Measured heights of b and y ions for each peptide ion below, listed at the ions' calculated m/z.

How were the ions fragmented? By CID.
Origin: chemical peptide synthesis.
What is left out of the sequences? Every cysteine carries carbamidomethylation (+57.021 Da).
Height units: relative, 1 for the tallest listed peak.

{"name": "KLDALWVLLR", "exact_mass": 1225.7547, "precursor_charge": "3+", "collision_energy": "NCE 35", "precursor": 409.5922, "peaks": [[175.119,0.08,"y1"],[179.110,0.01,"b3^2+"],[201.147,0.09,"y3^2+"],[214.629,0.01,"b4^2+"],[242.186,0.02,"b2"],[250.681,0.31,"y4^2+"],[271.171,0.04,"b5^2+"],[288.203,0.41,"y2"],[343.721,0.51,"y5^2+"],[357.213,0.04,"b3"],[364.211,0.53,"b6^2+"],[400.263,0.22,"y6^2+"],[401.287,1.00,"y3"],[413.745,0.04,"b7^2+"],[428.250,0.10,"b4"],[470.287,0.31,"b8^2+"],[493.295,0.03,"y8^2+"],[500.355,0.56,"y4"],[526.829,0.07,"b9^2+"],[541.334,0.46,"b5"],[686.435,0.10,"y5"],[727.414,0.41,"b6"],[799.519,0.01,"y6"],[826.482,0.13,"b7"],[939.566,0.01,"b8"],[1052.650,0.01,"b9"]]}

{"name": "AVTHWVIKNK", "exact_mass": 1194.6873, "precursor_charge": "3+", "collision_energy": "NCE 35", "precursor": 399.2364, "peaks": [[131.081,0.01,"y2^2+"],[147.113,0.01,"y1"],[171.113,0.06,"b2"],[195.129,0.01,"y3^2+"],[205.113,0.01,"b4^2+"],[251.671,0.01,"y4^2+"],[261.156,0.01,"y2"],[272.160,0.01,"b3"],[298.153,0.01,"b5^2+"],[301.205,0.01,"y5^2+"],[347.687,0.01,"b6^2+"],[389.251,0.02,"y3"],[409.219,0.01,"b4"],[462.774,0.04,"y7^2+"],[468.277,0.01,"b8^2+"],[502.335,0.03,"y4"],[513.298,1.00,"y8^2+"],[525.298,0.01,"b9^2+"],[562.832,0.06,"y9^2+"],[595.299,0.01,"b5"],[601.403,0.01,"y5"],[694.367,0.01,"b6"],[787.482,0.02,"y6"],[807.451,0.01,"b7"],[935.546,0.01,"b8"]]}

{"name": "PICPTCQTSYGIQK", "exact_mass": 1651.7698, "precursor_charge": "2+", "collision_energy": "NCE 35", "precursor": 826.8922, "peaks": [[275.171,0.02,"y2"],[371.175,0.21,"b3"],[388.255,0.01,"y3"],[398.714,0.01,"y7^2+"],[445.277,0.06,"y4"],[468.228,0.01,"b4"],[542.758,0.01,"y9^2+"],[569.275,0.01,"b5"],[593.282,0.02,"y10^2+"],[608.340,0.04,"y5"],[641.808,0.06,"y11^2+"],[695.372,0.07,"y6"],[721.824,1.00,"y12^2+"],[729.306,0.02,"b6"],[778.366,0.02,"y13^2+"],[796.420,0.06,"y7"],[857.364,0.02,"b7"],[924.479,0.04,"y8"],[958.412,0.02,"b8"],[1045.444,0.01,"b9"],[1084.509,0.06,"y9"],[1185.557,0.03,"y10"],[1208.507,0.03,"b10"],[1265.529,0.04,"b11"],[1282.610,0.65,"y11"],[1378.613,0.04,"b12"],[1442.640,0.12,"y12"],[1506.672,0.02,"b13"],[1555.724,0.01,"y13"]]}

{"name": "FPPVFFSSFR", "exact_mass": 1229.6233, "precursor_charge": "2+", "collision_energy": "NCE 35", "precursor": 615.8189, "peaks": [[175.119,0.01,"y1"],[245.128,0.16,"b2"],[322.164,0.01,"y5^2+"],[322.187,0.01,"y2"],[342.181,0.02,"b3"],[409.219,0.02,"y3"],[441.250,0.07,"b4"],[445.232,0.01,"y7^2+"],[493.758,0.31,"y8^2+"],[496.251,0.05,"y4"],[542.285,0.67,"y9^2+"],[588.318,0.08,"b5"],[643.320,0.11,"y5"],[735.386,0.03,"b6"],[790.388,0.20,"y6"],[822.419,0.01,"b7"],[889.457,0.04,"y7"],[909.451,0.01,"b8"],[986.509,1.00,"y8"],[1056.519,0.01,"b9"],[1083.562,0.01,"y9"]]}

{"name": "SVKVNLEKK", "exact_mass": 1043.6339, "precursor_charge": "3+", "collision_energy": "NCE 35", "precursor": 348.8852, "peaks": [[138.108,0.01,"y2^2+"],[147.113,0.04,"y1"],[158.105,0.01,"b3^2+"],[187.108,0.11,"b2"],[202.629,0.01,"y3^2+"],[207.639,0.01,"b4^2+"],[259.171,0.04,"y4^2+"],[264.661,0.01,"b5^2+"],[275.208,0.07,"y2"],[315.203,0.01,"b3"],[316.192,0.02,"y5^2+"],[321.203,0.02,"b6^2+"],[365.727,0.05,"y6^2+"],[404.250,0.08,"y3"],[414.271,0.02,"b4"],[429.774,1.00,"y7^2+"],[449.771,0.02,"b8^2+"],[479.308,0.14,"y8^2+"],[517.334,0.03,"y4"],[528.314,0.07,"b5"],[631.377,0.01,"y5"],[641.398,0.01,"b6"],[730.446,0.03,"y6"],[770.441,0.01,"b7"]]}

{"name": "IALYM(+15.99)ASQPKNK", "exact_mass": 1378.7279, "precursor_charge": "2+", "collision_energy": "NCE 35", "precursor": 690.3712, "peaks": [[261.156,0.14,"y2"],[298.213,0.12,"b3"],[351.201,0.01,"y6^2+"],[386.719,0.01,"y7^2+"],[389.251,0.03,"y3"],[460.237,0.05,"y8^2+"],[461.276,0.04,"b4"],[486.303,1.00,"y4"],[541.769,0.27,"y9^2+"],[560.297,0.01,"b10^2+"],[598.311,0.77,"y10^2+"],[608.311,0.08,"b5"],[614.362,0.06,"y5"],[617.318,0.02,"b11^2+"],[633.829,0.27,"y11^2+"],[679.348,0.07,"b6"],[701.394,0.20,"y6"],[766.380,0.03,"b7"],[772.431,0.38,"y7"],[894.439,0.34,"b8"],[919.467,0.32,"y8"],[991.492,0.01,"b9"],[1082.530,0.22,"y9"],[1119.587,0.04,"b10"],[1195.614,0.07,"y10"],[1233.630,0.06,"b11"],[1266.651,0.01,"y11"]]}

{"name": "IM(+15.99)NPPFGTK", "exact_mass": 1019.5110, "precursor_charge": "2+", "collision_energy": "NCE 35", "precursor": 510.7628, "peaks": [[147.113,0.01,"y1"],[248.160,0.01,"y2"],[261.127,0.32,"b2"],[275.155,0.01,"y5^2+"],[305.182,0.05,"y3"],[323.682,0.01,"y6^2+"],[375.170,0.27,"b3"],[380.703,0.01,"y7^2+"],[452.250,0.01,"y4"],[454.221,0.19,"y8^2+"],[472.222,0.01,"b4"],[549.303,0.05,"y5"],[569.275,0.01,"b5"],[646.356,0.54,"y6"],[716.344,0.03,"b6"],[760.399,1.00,"y7"],[773.365,0.01,"b7"],[874.413,0.01,"b8"],[907.434,0.04,"y8"]]}

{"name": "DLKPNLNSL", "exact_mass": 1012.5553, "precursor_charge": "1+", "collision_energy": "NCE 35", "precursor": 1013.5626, "peaks": [[333.177,0.01,"y3"],[357.213,0.01,"b3"],[446.261,0.02,"y4"],[454.266,0.01,"b4"],[560.304,0.01,"y5"],[568.309,0.03,"b5"],[657.357,1.00,"y6"],[681.393,0.15,"b6"],[785.452,0.22,"y7"],[795.436,0.09,"b7"],[882.468,0.64,"b8"],[898.536,0.46,"y8"]]}

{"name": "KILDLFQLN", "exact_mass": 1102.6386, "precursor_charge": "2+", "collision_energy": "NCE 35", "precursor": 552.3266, "peaks": [[242.186,0.05,"b2"],[246.145,0.25,"y2"],[292.194,0.01,"b5^2+"],[355.270,0.25,"b3"],[365.729,0.01,"b6^2+"],[374.203,0.29,"y3"],[429.758,0.07,"b7^2+"],[470.297,0.23,"b4"],[486.300,0.33,"b8^2+"],[521.272,0.88,"y4"],[583.381,0.99,"b5"],[634.356,0.17,"y5"],[730.450,0.65,"b6"],[749.383,0.30,"y6"],[858.508,0.76,"b7"],[862.467,0.11,"y7"],[971.592,1.00,"b8"],[975.551,0.01,"y8"]]}

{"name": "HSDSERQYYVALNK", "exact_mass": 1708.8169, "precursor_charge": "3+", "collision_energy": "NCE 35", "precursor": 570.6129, "peaks": [[214.082,0.01,"b4^2+"],[223.142,0.01,"y4^2+"],[225.098,0.09,"b2"],[261.156,0.12,"y2"],[272.676,0.01,"y5^2+"],[278.604,0.01,"b5^2+"],[340.125,0.07,"b3"],[354.208,0.01,"y6^2+"],[356.654,0.04,"b6^2+"],[374.240,0.05,"y3"],[420.683,0.02,"b7^2+"],[427.157,0.02,"b4"],[445.277,0.09,"y4"],[502.215,0.08,"b8^2+"],[544.345,0.09,"y5"],[556.200,0.08,"b5"],[577.819,0.09,"y9^2+"],[583.747,0.29,"b9^2+"],[633.281,0.46,"b10^2+"],[642.341,0.03,"y10^2+"],[668.799,0.54,"b11^2+"],[685.857,0.41,"y11^2+"],[707.409,0.07,"y6"],[712.301,0.03,"b6"],[725.341,0.36,"b12^2+"],[743.370,0.48,"y12^2+"],[786.886,1.00,"y13^2+"],[840.359,0.01,"b7"],[870.472,0.02,"y7"],[998.531,0.03,"y8"],[1003.423,0.02,"b8"],[1154.632,0.01,"y9"],[1166.486,0.01,"b9"],[1265.555,0.01,"b10"],[1283.674,0.01,"y10"],[1336.592,0.01,"b11"],[1449.676,0.01,"b12"]]}

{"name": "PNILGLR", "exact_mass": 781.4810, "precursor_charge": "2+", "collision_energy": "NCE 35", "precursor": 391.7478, "peaks": [[175.119,0.08,"y1"],[212.103,0.76,"b2"],[229.658,0.01,"y4^2+"],[286.200,0.01,"y5^2+"],[288.203,0.05,"y2"],[325.187,0.54,"b3"],[343.221,0.01,"y6^2+"],[345.224,0.89,"y3"],[438.271,0.18,"b4"],[458.309,1.00,"y4"],[495.293,0.02,"b5"],[571.393,0.91,"y5"],[608.377,0.04,"b6"],[685.436,0.36,"y6"]]}

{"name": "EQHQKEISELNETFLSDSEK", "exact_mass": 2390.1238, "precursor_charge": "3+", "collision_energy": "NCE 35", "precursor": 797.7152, "peaks": [[258.108,0.03,"b2"],[262.117,0.01,"b4^2+"],[276.155,0.02,"y2"],[283.127,0.01,"y5^2+"],[326.164,0.01,"b5^2+"],[339.669,0.01,"y6^2+"],[363.187,0.18,"y3"],[395.167,0.05,"b3"],[413.203,0.01,"y7^2+"],[447.227,0.07,"b7^2+"],[463.727,0.04,"y8^2+"],[478.214,0.31,"y4"],[490.743,0.04,"b8^2+"],[523.226,0.07,"b4"],[555.265,0.25,"b9^2+"],[565.246,0.77,"y5"],[585.270,0.13,"y10^2+"],[611.807,0.36,"b10^2+"],[641.812,0.11,"y11^2+"],[651.321,0.21,"b5"],[668.828,0.31,"b11^2+"],[678.330,0.72,"y6"],[733.350,0.72,"b12^2+"],[749.849,0.13,"y13^2+"],[780.363,0.41,"b6"],[783.873,0.47,"b13^2+"],[806.391,0.01,"y14^2+"],[825.399,0.82,"y7"],[857.408,0.43,"b14^2+"],[870.912,0.05,"y15^2+"],[893.448,0.15,"b7"],[913.950,0.62,"b15^2+"],[926.447,1.00,"y8"],[934.960,0.05,"y16^2+"],[980.480,0.06,"b8"],[998.989,0.13,"y17^2+"],[1014.979,0.18,"b17^2+"],[1055.489,0.49,"y9"],[1058.495,0.14,"b18^2+"],[1067.519,0.29,"y18^2+"],[1109.522,0.13,"b9"],[1123.016,0.22,"b19^2+"],[1169.532,0.80,"y10"],[1222.606,0.05,"b10"],[1282.616,0.19,"y11"],[1336.649,0.01,"b11"],[1411.659,0.05,"y12"],[1465.692,0.01,"b12"],[1498.691,0.09,"y13"],[1566.740,0.01,"b13"]]}

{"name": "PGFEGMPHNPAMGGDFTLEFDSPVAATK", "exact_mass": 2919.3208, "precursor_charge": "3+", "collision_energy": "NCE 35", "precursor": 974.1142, "peaks": [[302.150,0.01,"b3"],[319.198,0.05,"y3"],[337.198,0.01,"y7^2+"],[390.235,0.11,"y4"],[427.187,0.01,"b8^2+"],[431.193,0.09,"b4"],[468.245,0.04,"y9^2+"],[484.208,0.05,"b9^2+"],[488.214,0.04,"b5"],[489.303,0.02,"y5"],[532.735,0.04,"b10^2+"],[532.767,0.04,"y10^2+"],[568.253,0.13,"b11^2+"],[586.356,0.17,"y6"],[589.309,0.02,"y11^2+"],[619.254,0.16,"b6"],[633.773,0.13,"b12^2+"],[639.832,0.04,"y12^2+"],[662.284,0.05,"b13^2+"],[673.388,0.46,"y7"],[690.795,0.03,"b14^2+"],[713.367,0.06,"y13^2+"],[716.307,0.03,"b7"],[748.308,0.48,"b15^2+"],[788.415,0.54,"y8"],[799.391,0.04,"y15^2+"],[821.842,0.28,"b16^2+"],[827.902,0.04,"y16^2+"],[853.366,0.20,"b8"],[872.366,0.51,"b17^2+"],[893.422,0.08,"y17^2+"],[928.908,0.55,"b18^2+"],[928.940,0.55,"y18^2+"],[935.483,0.86,"y9"],[967.409,0.13,"b9"],[993.430,0.57,"b19^2+"],[1034.488,0.07,"y20^2+"],[1064.462,1.00,"b10"],[1064.526,1.00,"y10"],[1066.964,0.31,"b20^2+"],[1103.018,0.07,"y21^2+"],[1124.477,0.67,"b21^2+"],[1135.499,0.13,"b11"],[1151.544,0.72,"y22^2+"],[1167.993,0.22,"b22^2+"],[1177.610,0.63,"y11"],[1217.064,0.08,"y23^2+"],[1245.575,0.19,"y24^2+"],[1266.054,0.13,"b24^2+"],[1266.539,0.29,"b12"],[1278.658,0.43,"y12"],[1301.573,0.27,"b25^2+"],[1310.096,0.04,"y25^2+"],[1337.091,0.32,"b26^2+"],[1380.582,0.04,"b14"],[1387.615,0.19,"b27^2+"],[1412.141,0.02,"y27^2+"],[1425.726,0.21,"y13"],[1495.609,0.11,"b15"],[1540.753,0.05,"y14"],[1597.774,0.03,"y15"],[1642.678,0.02,"b16"],[1654.796,0.12,"y16"],[1743.725,0.02,"b17"],[1785.836,0.02,"y17"],[1856.809,0.01,"b18"],[1856.874,0.01,"y18"],[1953.926,0.02,"y19"],[1985.852,0.01,"b19"]]}